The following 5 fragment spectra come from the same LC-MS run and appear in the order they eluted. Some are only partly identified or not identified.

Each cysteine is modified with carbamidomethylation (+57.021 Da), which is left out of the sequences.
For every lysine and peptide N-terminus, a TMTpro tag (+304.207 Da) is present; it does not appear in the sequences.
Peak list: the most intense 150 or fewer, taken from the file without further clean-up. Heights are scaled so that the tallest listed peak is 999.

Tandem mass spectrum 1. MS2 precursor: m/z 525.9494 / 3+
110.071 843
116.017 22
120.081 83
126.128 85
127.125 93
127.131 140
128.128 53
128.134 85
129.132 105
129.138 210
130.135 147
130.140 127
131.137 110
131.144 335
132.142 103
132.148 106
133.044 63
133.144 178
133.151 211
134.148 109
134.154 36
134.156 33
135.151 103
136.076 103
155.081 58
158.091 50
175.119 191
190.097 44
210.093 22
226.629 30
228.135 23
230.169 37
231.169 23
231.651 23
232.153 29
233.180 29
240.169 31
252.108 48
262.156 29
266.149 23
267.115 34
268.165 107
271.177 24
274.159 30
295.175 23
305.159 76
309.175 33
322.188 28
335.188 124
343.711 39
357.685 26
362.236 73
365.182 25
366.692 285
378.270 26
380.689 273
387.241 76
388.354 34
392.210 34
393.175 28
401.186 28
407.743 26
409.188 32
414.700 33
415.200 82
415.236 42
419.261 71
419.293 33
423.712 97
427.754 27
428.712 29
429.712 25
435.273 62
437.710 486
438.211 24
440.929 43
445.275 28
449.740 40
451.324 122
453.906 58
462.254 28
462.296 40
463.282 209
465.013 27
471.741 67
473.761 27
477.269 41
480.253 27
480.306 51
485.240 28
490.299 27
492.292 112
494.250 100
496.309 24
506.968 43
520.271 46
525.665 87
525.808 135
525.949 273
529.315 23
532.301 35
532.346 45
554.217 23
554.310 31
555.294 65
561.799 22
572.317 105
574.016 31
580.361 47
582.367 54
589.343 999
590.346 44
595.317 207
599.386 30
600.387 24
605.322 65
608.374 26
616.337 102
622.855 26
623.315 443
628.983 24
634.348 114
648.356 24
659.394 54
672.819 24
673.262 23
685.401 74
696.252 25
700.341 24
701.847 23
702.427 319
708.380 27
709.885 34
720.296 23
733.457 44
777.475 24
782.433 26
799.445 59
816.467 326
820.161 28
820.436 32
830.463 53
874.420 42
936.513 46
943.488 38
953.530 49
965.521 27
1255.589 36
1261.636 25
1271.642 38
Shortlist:
1. GTCHNLPGLFR, near certain, 99%
Matched peaks: 589.343: y5; 110.071: Imm-H; 437.710: b5²⁺; 623.315: b3; 131.144: tag reporter; 816.467: y7; 702.427: y6; 380.689: b4²⁺; 525.949: p³⁺; 133.151: tag reporter; 129.138: tag reporter; 463.282: b2; 595.317: a3; 175.119: y1; 133.144: tag reporter; 130.135: tag reporter; 127.131: tag reporter; 130.140: tag reporter; 492.292: y4; 131.137: tag reporter; 134.148: tag reporter; 268.165: internal LPG; 132.148: tag reporter; 129.132: tag reporter; 572.317: y5-NH3; 135.151: tag reporter; 132.142: tag reporter; 494.250: b6²⁺; 127.125: tag reporter; 126.128: tag reporter; 128.134: tag reporter; 120.081: Imm-F; 305.159: y2-NH3; 685.401: y6-NH3; 362.236: b1; 133.044: Imm-C(cam); 435.273: y3; 799.445: y7-NH3; 155.081: internal PG; 128.128: tag reporter; 158.091: y1-NH3; 953.530: y8; 252.108: internal HN; 520.271: p-NH3³⁺; 936.513: y8-NH3; 590.346: y5 13C; 415.236: internal PGLF; 874.420: b5; 477.269: y8²⁺; 134.154: tag reporter; 134.156: tag reporter; 428.712: b5-H2O²⁺; 322.188: y2; 445.275: b2-H2O; 485.240: b6-H2O²⁺; 438.211: b5²⁺ 13C; 228.135: internal NL; 295.175: y5²⁺

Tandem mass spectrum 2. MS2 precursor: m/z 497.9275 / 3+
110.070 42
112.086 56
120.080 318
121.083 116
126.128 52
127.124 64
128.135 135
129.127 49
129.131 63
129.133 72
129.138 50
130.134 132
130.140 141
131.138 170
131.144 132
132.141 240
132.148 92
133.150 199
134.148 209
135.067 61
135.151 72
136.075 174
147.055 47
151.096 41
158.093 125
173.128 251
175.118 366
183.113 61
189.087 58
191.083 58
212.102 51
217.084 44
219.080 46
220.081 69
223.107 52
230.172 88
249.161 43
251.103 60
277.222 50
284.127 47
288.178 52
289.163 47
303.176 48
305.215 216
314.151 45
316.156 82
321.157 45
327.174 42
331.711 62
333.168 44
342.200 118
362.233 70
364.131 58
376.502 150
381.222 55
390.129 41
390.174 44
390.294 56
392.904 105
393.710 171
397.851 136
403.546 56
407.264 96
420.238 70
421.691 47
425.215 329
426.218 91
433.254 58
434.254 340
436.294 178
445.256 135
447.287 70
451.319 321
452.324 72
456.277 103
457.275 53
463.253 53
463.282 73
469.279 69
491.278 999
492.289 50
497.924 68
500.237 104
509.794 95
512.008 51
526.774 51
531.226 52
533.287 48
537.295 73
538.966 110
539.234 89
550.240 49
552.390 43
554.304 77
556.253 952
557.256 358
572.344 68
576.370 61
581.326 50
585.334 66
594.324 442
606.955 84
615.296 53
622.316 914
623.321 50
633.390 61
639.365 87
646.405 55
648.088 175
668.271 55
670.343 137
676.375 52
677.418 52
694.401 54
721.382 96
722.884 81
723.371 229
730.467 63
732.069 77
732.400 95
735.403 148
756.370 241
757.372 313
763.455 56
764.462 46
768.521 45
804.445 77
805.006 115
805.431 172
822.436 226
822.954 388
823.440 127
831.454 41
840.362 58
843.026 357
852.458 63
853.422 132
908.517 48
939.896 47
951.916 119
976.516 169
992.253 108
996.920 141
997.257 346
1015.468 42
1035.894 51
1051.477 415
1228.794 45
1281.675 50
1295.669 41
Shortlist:
1. EGMLSIMSYR via the M+1 peak, near certain, 99%
Matched peaks: 491.278: b2; 556.253: y4; 622.316: b3; 594.324: a3; 175.118: y1; 557.256: y4 13C; 434.254: b1; 425.215: y3; 757.372: y6 13C; 756.370: y6; 132.141: tag reporter; 822.436: b5; 305.215: whole tag; 134.148: tag reporter; 133.150: tag reporter; 136.075: Imm-Y; 131.138: tag reporter; 735.403: b4; 130.140: tag reporter; 128.135: tag reporter; 130.134: tag reporter; 131.144: tag reporter; 823.440: b5 13C; 158.093: y1-NH3; 132.148: tag reporter; 426.218: y3 13C; 539.234: y4-NH3; 463.282: a2; 135.151: tag reporter; 129.133: tag reporter; 127.124: tag reporter; 129.131: tag reporter; 112.086: Imm-R-NH3; 126.128: tag reporter; 623.321: b3 13C; 129.138: tag reporter; 129.127: tag reporter; 321.157: y2-NH3

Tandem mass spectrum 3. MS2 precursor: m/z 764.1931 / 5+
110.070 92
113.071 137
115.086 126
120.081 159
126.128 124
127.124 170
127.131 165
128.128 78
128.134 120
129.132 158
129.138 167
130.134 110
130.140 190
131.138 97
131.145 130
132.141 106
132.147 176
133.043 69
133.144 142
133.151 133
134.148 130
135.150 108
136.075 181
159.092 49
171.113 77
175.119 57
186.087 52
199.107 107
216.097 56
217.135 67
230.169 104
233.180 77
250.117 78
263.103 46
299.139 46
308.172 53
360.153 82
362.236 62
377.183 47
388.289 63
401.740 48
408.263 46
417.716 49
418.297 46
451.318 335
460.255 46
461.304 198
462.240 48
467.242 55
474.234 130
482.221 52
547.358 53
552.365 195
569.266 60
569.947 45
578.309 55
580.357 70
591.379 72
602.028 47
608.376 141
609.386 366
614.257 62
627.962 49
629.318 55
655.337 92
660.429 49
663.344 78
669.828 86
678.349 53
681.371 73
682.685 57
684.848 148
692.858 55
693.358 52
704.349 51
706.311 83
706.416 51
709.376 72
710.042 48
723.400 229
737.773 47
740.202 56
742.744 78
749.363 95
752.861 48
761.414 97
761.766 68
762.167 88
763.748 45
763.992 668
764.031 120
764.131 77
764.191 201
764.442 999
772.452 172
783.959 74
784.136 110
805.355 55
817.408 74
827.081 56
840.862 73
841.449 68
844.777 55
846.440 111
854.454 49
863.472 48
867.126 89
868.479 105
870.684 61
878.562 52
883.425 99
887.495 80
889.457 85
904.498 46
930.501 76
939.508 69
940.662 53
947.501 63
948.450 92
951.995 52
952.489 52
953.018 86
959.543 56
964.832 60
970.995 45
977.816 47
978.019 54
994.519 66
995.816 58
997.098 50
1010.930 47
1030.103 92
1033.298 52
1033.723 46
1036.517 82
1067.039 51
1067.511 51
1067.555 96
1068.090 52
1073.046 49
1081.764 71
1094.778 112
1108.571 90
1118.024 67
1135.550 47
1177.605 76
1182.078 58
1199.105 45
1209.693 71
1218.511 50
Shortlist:
1. GVFDCRTN[+0.9840]VLGHLQQGGAPTPFDRNYGTK via the M+2 peak, toss-up, 60%
2. GVFDCRTNVLGHLQ[+0.9840]QGGAPTPFDRNYGTK via the M+2 peak, long shot, 20%
3. other, long shot, 20%
Matched peaks, taking the likeliest candidate: 609.386: y3; 451.318: y1; 723.400: b4; 461.304: b2; 552.365: y2; 130.140: tag reporter; 136.075: Imm-Y; 132.147: tag reporter; 772.452: y4; 127.124: tag reporter; 129.138: tag reporter; 127.131: tag reporter; 120.081: Imm-F; 129.132: tag reporter; 133.144: tag reporter; 608.376: b3; 133.151: tag reporter; 131.145: tag reporter; 134.148: tag reporter; 126.128: tag reporter; 128.134: tag reporter; 130.134: tag reporter; 135.150: tag reporter; 132.141: tag reporter; 868.479: y5-H2O; 883.425: b5; 131.138: tag reporter; 110.070: Imm-H; 1108.571: b18²⁺; 360.153: internal PFD; 128.128: tag reporter; 591.379: y3-H2O; 133.043: Imm-C(cam); 362.236: b1; 692.858: y9-NH3²⁺; 308.172: internal LGH; 693.358: y9-NH3²⁺ 13C; 952.489: b14²⁺ 13C; 186.087: internal GGA; 951.995: b14²⁺; 1073.046: b17²⁺; 1199.105: b20-NH3²⁺

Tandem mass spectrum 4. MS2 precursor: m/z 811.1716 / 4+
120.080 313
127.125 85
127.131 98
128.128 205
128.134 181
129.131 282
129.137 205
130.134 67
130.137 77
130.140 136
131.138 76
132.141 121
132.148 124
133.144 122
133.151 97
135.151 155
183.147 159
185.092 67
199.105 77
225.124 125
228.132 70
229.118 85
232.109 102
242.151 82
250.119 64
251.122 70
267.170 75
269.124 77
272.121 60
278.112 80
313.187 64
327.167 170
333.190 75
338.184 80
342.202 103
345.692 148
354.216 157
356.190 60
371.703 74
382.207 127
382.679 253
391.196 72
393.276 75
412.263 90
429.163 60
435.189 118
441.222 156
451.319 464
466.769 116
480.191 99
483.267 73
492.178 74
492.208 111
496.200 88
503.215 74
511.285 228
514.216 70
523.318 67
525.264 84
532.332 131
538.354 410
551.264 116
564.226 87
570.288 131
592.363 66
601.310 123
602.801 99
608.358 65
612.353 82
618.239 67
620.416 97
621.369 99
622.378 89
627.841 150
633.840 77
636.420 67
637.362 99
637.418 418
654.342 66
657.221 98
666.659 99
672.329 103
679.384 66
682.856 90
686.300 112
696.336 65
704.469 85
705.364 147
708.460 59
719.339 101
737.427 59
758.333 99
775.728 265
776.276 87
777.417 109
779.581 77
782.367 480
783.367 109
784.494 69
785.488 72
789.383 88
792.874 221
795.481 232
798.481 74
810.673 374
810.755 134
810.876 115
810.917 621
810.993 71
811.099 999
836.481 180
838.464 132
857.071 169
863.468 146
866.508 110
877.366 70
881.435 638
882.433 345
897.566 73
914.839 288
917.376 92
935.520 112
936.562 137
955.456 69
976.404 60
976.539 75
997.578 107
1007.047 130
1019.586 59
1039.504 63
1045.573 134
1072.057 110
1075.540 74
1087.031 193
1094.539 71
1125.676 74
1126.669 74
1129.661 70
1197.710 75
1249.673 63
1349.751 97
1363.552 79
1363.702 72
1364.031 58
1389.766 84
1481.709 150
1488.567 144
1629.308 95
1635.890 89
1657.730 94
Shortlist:
1. CSTEVPLMCVNYDQLDLLFVSK via the M+2 peak, very likely, 90%
Matched peaks: 881.435: b5; 810.917: p⁴⁺ 13C; 782.367: b4; 451.319: y1; 637.418: y3; 538.354: y2; 810.673: p⁴⁺; 882.433: b5 13C; 120.080: Imm-F; 129.131: tag reporter; 128.128: tag reporter; 129.137: tag reporter; 128.134: tag reporter; 135.151: tag reporter; 1481.709: b10; 130.140: tag reporter; 132.148: tag reporter; 133.144: tag reporter; 132.141: tag reporter; 492.208: internal VNYD; 783.367: b4 13C; 342.202: internal LDL; 127.131: tag reporter; 133.151: tag reporter; 127.125: tag reporter; 130.137: tag reporter; 131.138: tag reporter; 1126.669: y7 13C; 1125.676: y7; 897.566: y5; 784.494: y4; 130.134: tag reporter

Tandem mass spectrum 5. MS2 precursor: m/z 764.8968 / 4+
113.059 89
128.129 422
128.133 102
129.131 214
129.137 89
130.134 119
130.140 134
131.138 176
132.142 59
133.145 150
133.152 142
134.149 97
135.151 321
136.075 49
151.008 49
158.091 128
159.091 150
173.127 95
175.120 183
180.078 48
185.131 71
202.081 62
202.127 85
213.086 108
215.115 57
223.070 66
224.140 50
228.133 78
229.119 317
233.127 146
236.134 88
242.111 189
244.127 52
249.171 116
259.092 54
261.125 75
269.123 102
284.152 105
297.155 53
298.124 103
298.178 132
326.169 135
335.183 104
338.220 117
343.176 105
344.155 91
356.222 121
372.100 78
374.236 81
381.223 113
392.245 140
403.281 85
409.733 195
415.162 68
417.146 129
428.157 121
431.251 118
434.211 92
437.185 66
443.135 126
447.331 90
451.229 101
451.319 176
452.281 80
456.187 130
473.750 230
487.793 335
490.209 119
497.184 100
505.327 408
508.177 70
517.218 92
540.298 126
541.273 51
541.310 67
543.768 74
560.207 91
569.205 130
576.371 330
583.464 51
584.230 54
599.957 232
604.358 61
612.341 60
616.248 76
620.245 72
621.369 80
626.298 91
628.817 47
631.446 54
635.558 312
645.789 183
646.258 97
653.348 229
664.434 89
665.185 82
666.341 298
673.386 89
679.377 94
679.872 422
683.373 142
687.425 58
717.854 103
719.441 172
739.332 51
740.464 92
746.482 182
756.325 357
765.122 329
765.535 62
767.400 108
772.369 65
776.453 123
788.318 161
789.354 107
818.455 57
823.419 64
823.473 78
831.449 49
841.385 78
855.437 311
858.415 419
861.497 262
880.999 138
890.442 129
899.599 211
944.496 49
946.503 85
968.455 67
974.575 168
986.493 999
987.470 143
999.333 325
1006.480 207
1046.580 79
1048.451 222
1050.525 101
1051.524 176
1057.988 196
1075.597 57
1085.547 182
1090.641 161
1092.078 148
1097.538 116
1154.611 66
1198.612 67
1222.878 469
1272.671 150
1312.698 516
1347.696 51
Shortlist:
1. SLAVADLNSDGWPDLIVGAPYFFER, very likely, 90%
Matched peaks: 128.129: tag reporter; 858.415: y6; 505.327: b2; 576.371: b3; 135.151: tag reporter; 855.437: y14²⁺; 861.497: b6; 129.131: tag reporter; 175.120: y1; 746.482: b5; 1085.547: y9; 131.138: tag reporter; 974.575: b7; 1272.671: b10-H2O; 159.091: Imm-W; 133.145: tag reporter; 133.152: tag reporter; 392.245: b1; 130.140: tag reporter; 158.091: y1-NH3; 130.134: tag reporter; 128.133: tag reporter; 451.229: y3; 134.149: tag reporter; 434.211: y3-NH3; 129.137: tag reporter; 841.385: y6-NH3; 968.455: y8-H2O; 1198.612: y10; 132.142: tag reporter; 1347.696: b11; 136.075: Imm-Y

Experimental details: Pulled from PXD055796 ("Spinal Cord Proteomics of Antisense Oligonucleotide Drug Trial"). Species: Homo sapiens. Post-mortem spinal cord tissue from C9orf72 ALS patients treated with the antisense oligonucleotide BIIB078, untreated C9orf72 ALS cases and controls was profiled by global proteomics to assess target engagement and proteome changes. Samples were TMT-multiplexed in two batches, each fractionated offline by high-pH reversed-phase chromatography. Recorded for this sample: run type: fraction series; material: spinal cord tissue; extract: high-pH reversed-phase peptide fraction; fraction: 05. Proteins were cut into peptides with trypsin. MS instrument: Orbitrap Astral | fragmentation: HCD.